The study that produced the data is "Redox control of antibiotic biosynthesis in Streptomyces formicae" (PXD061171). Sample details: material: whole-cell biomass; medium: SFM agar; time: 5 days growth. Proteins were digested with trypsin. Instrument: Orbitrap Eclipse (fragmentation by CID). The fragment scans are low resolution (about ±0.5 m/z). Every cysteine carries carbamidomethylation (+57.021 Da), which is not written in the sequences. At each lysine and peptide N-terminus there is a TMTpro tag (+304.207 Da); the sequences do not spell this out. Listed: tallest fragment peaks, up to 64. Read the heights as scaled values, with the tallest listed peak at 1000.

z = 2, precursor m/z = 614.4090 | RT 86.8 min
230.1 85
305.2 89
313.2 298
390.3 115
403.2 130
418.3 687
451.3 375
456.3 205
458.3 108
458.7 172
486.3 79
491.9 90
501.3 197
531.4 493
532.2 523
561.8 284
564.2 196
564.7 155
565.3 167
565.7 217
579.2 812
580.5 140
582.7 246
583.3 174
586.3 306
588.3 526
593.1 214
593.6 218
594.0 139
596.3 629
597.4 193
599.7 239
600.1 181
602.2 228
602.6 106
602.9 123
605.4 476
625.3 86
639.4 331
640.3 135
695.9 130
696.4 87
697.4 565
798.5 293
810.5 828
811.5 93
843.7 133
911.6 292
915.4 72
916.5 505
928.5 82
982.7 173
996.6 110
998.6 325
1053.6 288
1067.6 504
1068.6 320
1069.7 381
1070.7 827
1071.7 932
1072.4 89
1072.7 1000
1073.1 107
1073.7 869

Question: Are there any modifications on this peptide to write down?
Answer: The answer is no.

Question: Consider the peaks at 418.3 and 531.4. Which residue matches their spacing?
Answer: A residue mass of 113.1, that of leucine or isoleucine (L/I), matches the observed gap of 113.1.

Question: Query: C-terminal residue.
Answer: Arginine, R.

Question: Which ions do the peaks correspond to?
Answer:
697.4	y7
810.5	y8 +L
418.3	b1 +L
531.4	b2 +L
588.3	b3 +G
798.5	b5 +PL
911.6	b6 +I
982.7	b7 +A
1053.6	b8 +A
390.3	a1
605.4	precursor-H2O++
811.5	y8 13C

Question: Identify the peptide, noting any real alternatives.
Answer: LLGPLIAAR (99%)

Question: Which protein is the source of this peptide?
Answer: Transcriptional regulator, HxlR family (KY5_7971c, A0A291QMQ6), residues 157 to 165.

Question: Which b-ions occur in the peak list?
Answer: b1, b2, b3, b5, b6, b7 and b8.

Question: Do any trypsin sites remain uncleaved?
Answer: No.

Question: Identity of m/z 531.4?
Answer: Assignment for m/z 531.4: b2, i.e. the first 2 residues (LL), charge 1+.